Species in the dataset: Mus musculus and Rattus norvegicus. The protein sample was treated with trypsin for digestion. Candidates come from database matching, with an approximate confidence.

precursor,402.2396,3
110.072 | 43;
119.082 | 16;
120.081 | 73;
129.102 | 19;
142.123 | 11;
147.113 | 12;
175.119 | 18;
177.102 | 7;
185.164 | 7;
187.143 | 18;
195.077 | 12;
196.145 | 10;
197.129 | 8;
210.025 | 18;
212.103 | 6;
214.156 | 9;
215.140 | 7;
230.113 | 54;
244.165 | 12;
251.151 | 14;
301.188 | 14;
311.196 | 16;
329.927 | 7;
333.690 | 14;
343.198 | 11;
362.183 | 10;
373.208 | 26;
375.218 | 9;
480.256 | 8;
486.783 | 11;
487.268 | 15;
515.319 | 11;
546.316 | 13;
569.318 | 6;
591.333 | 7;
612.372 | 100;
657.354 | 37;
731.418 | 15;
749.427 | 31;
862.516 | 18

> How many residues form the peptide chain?
A total of 11 residues.

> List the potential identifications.
ITQIHPLTGPK (99%)

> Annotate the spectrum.
110.072 imm H, 129.102 y(1)-H2O, 147.113 y(1), 187.143 a(2), 197.129 b(2)-H2O, 212.103 int. TQ-H2O, 215.140 b(2), 230.113 int. TQ, 244.165 y(2), 251.151 int. IH, 301.188 y(3), 343.198 b(3), 375.218 y(7)++, 480.256 int. TQIH, 486.783 y(9)-H2O++, 515.319 y(5), 546.316 y(10)++, 612.372 y(6), 731.418 y(7)-H2O, 749.427 y(7), 862.516 y(8)

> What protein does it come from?
Plexin-A3 (Plxna3, P70208, Mus musculus), residues 843 to 853 (other genes whose proteins hold it: 1).

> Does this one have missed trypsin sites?
No.

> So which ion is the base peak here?
For m/z 612.372, the assignment is y(6): the last 6 residues (PLTGPK), charge 1+.

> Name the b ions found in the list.
b2 and b3.